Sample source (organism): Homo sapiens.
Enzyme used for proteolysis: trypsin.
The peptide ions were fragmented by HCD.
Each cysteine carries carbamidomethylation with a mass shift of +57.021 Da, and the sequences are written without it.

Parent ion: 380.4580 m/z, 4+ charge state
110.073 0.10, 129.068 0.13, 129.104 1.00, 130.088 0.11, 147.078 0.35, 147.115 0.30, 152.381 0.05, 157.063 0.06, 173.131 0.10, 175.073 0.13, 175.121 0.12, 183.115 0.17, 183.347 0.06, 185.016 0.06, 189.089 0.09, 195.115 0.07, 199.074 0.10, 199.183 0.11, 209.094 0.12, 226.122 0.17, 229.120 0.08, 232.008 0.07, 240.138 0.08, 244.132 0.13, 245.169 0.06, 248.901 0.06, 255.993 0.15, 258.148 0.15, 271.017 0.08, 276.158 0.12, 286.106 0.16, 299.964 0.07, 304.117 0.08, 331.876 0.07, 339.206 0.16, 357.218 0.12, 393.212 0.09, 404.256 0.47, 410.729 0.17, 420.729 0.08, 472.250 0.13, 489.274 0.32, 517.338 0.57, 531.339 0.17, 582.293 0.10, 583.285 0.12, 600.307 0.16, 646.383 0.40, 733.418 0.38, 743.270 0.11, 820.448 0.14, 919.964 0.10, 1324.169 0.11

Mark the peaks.
- y1-H2O, 129.104
- y1-NH3, 130.088
- internal SS-CO, 147.078
- y1, 147.115
- internal SS-H2O, 157.063
- internal SS, 175.073
- b2-H2O, 226.122
- internal LD, 229.120
- b2, 244.132
- y2-H2O, 258.148
- y2, 276.158
- internal SSE-H2O, 286.106
- internal SSE, 304.117
- b3-H2O, 339.206
- b3, 357.218
- y3, 404.256
- y7^2+, 410.729
- b4, 472.250
- y4, 517.338
- b5-H2O, 582.293
- b5-NH3, 583.285
- b5, 600.307
- y5, 646.383
- y6, 733.418
- y7, 820.448

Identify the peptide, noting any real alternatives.
DKLDQVSSEIKEK
Posterior probability: 99%